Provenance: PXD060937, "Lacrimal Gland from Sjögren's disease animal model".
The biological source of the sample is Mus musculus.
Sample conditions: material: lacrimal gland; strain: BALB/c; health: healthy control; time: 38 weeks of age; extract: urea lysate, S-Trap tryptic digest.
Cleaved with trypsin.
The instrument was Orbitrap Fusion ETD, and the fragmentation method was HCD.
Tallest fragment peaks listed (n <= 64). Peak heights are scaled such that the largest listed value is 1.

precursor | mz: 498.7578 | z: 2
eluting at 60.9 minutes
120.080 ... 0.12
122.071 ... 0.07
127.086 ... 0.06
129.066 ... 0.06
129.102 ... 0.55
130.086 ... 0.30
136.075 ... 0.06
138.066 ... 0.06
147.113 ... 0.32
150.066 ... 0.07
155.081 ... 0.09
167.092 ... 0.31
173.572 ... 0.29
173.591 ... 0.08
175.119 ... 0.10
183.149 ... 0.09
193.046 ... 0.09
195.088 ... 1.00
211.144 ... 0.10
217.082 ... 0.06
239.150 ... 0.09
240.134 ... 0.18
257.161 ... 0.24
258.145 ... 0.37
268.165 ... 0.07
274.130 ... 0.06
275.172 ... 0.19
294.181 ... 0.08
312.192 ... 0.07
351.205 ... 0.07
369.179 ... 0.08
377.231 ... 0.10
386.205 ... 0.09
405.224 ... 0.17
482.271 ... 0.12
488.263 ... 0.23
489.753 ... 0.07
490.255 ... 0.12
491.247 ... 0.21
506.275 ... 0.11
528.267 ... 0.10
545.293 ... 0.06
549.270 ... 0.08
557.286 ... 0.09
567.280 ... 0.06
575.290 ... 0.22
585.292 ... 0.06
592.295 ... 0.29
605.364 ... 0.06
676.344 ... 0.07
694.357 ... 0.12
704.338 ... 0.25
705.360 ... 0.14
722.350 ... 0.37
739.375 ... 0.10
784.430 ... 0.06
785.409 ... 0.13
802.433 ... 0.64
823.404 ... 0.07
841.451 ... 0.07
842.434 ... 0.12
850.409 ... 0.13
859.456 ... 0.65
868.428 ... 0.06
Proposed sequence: HGPLTSEQK (confident, 99%)
Elemental formula: C42H69N13O15
Matched intensity: 76%
Protein match: Odorant-binding protein 1a (Obp1a, Q9D3H2)
Specificity: one end was not made by the enzyme
Identified fragments: b2 195.088, y8 859.456, y7 802.433, y1-H2O 129.102, y2-NH3 258.145, b7 722.350, y1 147.113, a2 167.092, y1-NH3 130.086, y5 592.295, b7-H2O 704.338, y2-H2O 257.161, b5-H2O 488.263, b6-H2O 575.290, y4 491.247, y2 275.172, b4 405.224, b8 850.409, y7-NH3 785.409, a7 694.357, y8-NH3 842.434, b5 506.275, int PLTSE 528.267, a4 377.231, int PL 211.144, y3-H2O 386.205, int GP 155.081, int PL-CO 183.149, int PLT-H2O 294.181, int PLT 312.192, int GPL 268.165, precursor-H2O++ 489.753, y8-H2O 841.451, y7-H2O 784.430, int SE 217.082, int GP-CO 127.086, b3-H2O 274.130